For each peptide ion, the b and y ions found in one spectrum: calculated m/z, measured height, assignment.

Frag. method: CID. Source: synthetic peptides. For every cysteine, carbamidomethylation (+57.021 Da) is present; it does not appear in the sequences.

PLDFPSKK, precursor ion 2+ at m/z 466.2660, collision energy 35
147.113 8 y1
211.144 27 b2
275.208 2 y2
326.171 41 b3
361.198 1 y6++
362.240 3 y3
393.213 2 b7++
417.740 9 y7++
459.293 29 y4
473.239 8 b4
570.292 6 b5
606.361 41 y5
657.324 4 b6
721.388 100 y6
785.419 21 b7
834.472 19 y7

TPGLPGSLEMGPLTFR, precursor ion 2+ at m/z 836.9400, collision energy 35
256.129 3 b3
322.187 1 y2
369.213 12 b4
423.235 3 y3
610.320 3 b7
633.372 6 y5
652.837 53 y12++
690.393 14 y6
709.379 5 y13++
723.404 4 b8
737.890 3 y14++
786.416 9 y15++
821.434 14 y7
852.446 2 b9
950.476 10 y8
983.487 4 b10
1040.508 2 b11
1063.560 5 y9
1150.593 4 y10
1207.614 5 y11
1304.667 100 y12
1351.693 1 b14
1474.772 3 y14
1498.761 2 b15

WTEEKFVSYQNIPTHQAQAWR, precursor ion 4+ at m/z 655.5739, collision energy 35
288.134 5 b2
316.169 2 y5++
361.198 1 y2
365.521 4 y9+++
403.216 1 y10+++
411.195 2 b6++
432.235 2 y3
448.728 7 y7++
460.729 3 b7++
483.916 4 y12+++
499.252 3 y8++
504.245 1 b8++
538.271 13 y13+++
546.219 3 b4
547.778 100 y9++
560.294 4 y4
567.281 9 y14+++
585.777 4 b9++
600.304 5 y15+++
604.320 15 y10++
631.331 5 y5
649.327 6 y16+++
661.342 7 y11++
663.655 1 b16+++
674.314 2 b5
687.334 2 b17+++
692.025 5 y17+++
706.828 7 b11++
725.371 26 y12++
735.040 11 y18+++
753.699 2 b19+++
759.390 4 y6
763.370 18 b12++
778.054 55 y19+++
806.903 14 y13++
811.896 32 b13++
815.726 8 b20+++
821.383 3 b6
850.419 32 y14++
862.420 2 b14++
896.449 2 y7
899.953 4 y15++
920.451 6 b7
973.487 4 y16++
1007.483 4 b8
1094.549 6 y9
1170.547 2 b9

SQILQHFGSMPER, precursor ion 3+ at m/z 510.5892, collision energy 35
216.098 16 b2
329.182 6 b3
401.214 6 y3
412.192 2 y7++
442.266 2 b4
480.721 6 y8++
499.756 20 b9++
532.255 1 y4
544.751 6 y9++
565.277 2 b10++
601.293 38 y10++
619.287 2 y5
657.835 100 y11++
676.308 3 y6
823.377 1 y7